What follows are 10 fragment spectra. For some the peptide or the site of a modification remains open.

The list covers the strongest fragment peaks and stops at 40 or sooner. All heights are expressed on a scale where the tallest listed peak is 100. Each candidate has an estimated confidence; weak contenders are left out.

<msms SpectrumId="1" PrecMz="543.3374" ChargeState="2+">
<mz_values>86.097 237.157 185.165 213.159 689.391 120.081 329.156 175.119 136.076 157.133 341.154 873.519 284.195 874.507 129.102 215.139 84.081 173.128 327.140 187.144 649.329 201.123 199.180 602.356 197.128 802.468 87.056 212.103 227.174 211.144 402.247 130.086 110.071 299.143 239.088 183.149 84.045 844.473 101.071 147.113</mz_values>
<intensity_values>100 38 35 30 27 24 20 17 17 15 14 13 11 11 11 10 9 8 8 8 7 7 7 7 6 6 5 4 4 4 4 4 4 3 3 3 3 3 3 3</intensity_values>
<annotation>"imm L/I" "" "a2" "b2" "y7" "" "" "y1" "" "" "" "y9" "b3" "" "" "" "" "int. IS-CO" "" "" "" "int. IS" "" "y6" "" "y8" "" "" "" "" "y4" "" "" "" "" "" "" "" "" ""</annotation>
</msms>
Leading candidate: VLAISSLGAVR
Estimated probability: 99%
Chemical formula: C48H88N14O14 | Mass error: -0.2 ppm | Share of listed intensity explained: 51% | Bonds covered: 6 of 10 | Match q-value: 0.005 | Protein match: Enoyl-[acyl-carrier-protein] reductase [NADH] (CDV28_10332, A0A521G481) | Measured neutral mass: 1084.660 Da

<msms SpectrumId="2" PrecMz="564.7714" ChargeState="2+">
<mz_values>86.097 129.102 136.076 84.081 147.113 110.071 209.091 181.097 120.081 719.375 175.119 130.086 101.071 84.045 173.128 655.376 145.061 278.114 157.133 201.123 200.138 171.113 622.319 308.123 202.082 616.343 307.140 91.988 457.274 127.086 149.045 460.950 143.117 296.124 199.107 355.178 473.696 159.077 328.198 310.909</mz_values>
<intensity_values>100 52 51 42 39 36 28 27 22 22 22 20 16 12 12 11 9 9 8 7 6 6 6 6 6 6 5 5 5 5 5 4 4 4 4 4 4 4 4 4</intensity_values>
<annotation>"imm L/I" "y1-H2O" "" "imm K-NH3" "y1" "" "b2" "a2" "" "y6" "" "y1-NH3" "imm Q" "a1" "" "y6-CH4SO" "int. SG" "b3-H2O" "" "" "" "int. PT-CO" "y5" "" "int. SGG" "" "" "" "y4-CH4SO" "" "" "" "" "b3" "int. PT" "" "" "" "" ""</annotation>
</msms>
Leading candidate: (pyro)-QPSGGPTM(ox)NIK
Estimated probability: 99%
Chemical formula: C47H77N13O17S | Mass error: +0.1 ppm | Share of listed intensity explained: 65% | Bonds covered: 5 of 10 | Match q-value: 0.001 | Protein match: Formate--tetrahydrofolate ligase (fhs, A0A521G2W4) | Measured neutral mass: 1127.528 Da

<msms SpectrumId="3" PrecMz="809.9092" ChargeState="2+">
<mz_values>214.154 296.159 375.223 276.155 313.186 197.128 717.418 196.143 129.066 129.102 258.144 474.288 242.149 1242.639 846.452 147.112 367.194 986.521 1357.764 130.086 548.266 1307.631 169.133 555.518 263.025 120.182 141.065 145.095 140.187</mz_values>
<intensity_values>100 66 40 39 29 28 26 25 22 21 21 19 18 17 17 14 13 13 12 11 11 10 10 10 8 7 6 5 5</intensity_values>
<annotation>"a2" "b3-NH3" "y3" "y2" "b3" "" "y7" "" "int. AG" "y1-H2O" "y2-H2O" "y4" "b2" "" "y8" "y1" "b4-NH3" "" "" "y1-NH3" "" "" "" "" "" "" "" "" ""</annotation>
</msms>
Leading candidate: QIAANAGM(ox)EGSVVVEK
Estimated probability: 99%
Chemical formula: C67H115N19O25S | Mass error: +0.4 ppm | Share of listed intensity explained: 73% | Bonds covered: 8 of 15 | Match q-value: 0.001 | Protein match: Chaperonin GroEL (groEL, A0A521G0A1) | Measured neutral mass: 1617.804 Da

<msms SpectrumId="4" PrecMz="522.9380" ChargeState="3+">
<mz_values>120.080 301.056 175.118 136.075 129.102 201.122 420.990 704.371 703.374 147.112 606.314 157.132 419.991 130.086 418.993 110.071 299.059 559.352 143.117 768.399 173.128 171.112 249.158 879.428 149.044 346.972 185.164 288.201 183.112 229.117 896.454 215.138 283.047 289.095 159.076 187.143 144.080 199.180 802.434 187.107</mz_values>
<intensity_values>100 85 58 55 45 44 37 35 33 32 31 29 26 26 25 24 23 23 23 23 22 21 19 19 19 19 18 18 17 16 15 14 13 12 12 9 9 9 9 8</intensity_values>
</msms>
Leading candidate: unassigned
Measured neutral mass: 1565.792 Da

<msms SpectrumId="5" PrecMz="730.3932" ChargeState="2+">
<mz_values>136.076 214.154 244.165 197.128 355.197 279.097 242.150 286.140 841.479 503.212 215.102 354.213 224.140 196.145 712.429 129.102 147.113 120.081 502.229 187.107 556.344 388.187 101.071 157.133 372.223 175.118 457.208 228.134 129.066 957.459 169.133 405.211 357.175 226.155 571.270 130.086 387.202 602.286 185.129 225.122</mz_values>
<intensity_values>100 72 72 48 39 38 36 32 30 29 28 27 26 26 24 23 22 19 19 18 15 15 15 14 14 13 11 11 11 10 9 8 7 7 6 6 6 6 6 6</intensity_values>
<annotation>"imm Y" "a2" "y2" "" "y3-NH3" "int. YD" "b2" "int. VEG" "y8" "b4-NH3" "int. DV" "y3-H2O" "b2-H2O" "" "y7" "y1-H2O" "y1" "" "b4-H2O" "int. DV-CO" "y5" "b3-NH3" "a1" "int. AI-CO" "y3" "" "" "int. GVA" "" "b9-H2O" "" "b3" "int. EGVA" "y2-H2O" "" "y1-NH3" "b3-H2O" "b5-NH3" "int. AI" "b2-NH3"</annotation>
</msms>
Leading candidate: QLYDVEGVAIQPK
Estimated probability: 99%
Chemical formula: C66H106N16O21 | Mass error: +0.0 ppm | Share of listed intensity explained: 84% | Bonds covered: 8 of 12 | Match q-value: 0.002 | Protein match: inorganic diphosphatase (CDV28_14220, A0A521FZ73) | Measured neutral mass: 1458.772 Da

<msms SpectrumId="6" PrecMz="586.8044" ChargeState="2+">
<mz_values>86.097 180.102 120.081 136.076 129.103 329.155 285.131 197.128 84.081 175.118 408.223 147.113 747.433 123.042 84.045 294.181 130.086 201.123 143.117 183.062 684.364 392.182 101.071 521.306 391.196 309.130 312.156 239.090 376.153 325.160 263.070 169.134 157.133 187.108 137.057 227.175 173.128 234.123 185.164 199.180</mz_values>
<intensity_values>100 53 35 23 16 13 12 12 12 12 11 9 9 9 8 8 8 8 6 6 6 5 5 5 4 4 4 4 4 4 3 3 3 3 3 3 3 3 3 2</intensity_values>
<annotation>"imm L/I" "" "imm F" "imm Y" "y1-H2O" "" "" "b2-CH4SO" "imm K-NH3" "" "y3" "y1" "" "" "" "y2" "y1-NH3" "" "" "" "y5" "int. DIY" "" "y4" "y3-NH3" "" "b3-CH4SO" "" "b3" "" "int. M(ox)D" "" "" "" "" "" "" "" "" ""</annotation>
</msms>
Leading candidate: LM(ox)DIYLNFK
Estimated probability: 95%
Chemical formula: C55H85N11O15S | Mass error: -0.4 ppm | Share of listed intensity explained: 60% | Bonds covered: 6 of 8 | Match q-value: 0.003 | Protein match: Outer membrane protein (Porin) (CDV28_11321, A0A521G1U5) | Measured neutral mass: 1171.594 Da

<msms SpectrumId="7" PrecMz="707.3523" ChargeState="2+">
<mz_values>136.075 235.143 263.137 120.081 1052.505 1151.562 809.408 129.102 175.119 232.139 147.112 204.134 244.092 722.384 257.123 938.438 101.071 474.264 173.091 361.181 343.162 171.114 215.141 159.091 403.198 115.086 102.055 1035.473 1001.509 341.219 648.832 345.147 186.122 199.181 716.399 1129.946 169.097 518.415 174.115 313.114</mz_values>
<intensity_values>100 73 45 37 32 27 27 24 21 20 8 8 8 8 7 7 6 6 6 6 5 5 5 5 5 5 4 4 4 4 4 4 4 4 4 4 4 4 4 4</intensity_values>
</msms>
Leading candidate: no confident match
Measured neutral mass: 1412.690 Da

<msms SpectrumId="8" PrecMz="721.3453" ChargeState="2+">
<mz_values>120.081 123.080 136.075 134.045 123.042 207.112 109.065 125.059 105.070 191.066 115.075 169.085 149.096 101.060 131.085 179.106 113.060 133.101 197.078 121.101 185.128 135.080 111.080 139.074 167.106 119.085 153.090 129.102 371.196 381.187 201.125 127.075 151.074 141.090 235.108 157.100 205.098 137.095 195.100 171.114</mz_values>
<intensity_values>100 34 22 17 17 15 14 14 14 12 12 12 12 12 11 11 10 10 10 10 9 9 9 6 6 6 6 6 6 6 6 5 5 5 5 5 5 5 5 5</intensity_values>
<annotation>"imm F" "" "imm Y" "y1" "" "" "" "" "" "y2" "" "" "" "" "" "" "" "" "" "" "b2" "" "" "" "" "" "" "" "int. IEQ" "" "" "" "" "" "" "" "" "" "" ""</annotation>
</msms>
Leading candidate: LAIEQLYADSFGD
Estimated probability: 25%
Other candidates: none of these (75%)
Measured neutral mass: 1440.676 Da

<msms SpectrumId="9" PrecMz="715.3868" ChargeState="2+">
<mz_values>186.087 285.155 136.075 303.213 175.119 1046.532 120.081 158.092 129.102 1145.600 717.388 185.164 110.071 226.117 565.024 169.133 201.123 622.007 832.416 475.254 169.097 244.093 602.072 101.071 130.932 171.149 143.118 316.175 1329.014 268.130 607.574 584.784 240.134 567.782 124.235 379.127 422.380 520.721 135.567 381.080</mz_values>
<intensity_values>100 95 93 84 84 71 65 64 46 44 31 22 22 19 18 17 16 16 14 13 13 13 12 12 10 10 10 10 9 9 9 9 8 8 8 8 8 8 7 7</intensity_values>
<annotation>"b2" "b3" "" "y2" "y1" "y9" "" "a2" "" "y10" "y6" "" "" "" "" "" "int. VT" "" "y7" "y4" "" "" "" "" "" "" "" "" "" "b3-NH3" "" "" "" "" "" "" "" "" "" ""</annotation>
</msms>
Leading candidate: NAVVTLDIEGDKR
Estimated probability: 98%
Chemical formula: C60H104N18O22 | Mass error: +1.3 ppm | Share of listed intensity explained: 56% | Bonds covered: 8 of 12 | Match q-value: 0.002 | Protein match: Large ribosomal subunit protein bL25 (rplY, A0A521G4N3) | Measured neutral mass: 1428.759 Da

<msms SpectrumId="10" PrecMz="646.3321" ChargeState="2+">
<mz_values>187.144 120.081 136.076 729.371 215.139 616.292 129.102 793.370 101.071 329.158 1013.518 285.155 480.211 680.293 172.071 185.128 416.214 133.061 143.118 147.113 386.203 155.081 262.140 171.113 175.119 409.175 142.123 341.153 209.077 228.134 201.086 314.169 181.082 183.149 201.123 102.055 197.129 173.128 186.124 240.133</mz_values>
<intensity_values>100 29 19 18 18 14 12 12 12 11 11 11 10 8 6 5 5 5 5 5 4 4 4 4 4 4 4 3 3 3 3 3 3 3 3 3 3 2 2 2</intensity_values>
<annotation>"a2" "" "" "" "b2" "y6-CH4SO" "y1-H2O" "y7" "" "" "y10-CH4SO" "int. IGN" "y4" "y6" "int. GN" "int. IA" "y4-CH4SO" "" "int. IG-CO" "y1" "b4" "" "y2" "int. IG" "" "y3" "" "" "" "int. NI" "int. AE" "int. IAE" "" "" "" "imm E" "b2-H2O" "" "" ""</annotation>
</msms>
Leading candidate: TIGNIIAEAM(ox)DK
Estimated probability: 99%
Chemical formula: C54H94N14O20S | Mass error: +0.5 ppm | Share of listed intensity explained: 66% | Bonds covered: 8 of 11 | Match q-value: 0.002 | Protein match: Chaperonin GroEL (groEL, A0A521G0A1) | Measured neutral mass: 1290.650 Da

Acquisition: Organism of origin: Candidatus Electronema. The proteins were cleaved with trypsin. Data acquired on Q Exactive. Peaks come from MaxQuant's processed lists, in which most multiply charged fragments are given as 1+.